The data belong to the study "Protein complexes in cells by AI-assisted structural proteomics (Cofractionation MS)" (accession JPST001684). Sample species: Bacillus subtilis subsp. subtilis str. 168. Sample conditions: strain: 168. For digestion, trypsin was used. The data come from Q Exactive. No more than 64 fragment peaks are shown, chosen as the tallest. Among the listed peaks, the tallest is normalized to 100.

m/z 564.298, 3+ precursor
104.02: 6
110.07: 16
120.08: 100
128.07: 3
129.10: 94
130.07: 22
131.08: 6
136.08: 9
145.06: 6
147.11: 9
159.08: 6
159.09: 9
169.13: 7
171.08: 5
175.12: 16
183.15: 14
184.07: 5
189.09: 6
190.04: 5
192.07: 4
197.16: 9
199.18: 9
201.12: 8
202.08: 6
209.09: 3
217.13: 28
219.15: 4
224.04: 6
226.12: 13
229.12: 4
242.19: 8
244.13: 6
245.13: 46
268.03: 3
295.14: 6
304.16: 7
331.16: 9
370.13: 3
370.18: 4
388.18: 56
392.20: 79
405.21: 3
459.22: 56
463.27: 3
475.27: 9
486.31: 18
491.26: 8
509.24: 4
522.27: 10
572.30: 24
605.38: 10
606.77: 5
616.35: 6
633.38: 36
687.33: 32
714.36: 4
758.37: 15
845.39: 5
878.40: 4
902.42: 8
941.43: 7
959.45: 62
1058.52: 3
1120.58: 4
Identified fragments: no assignments
Potential peptides: unknown
Observed mass: 1689.872 Da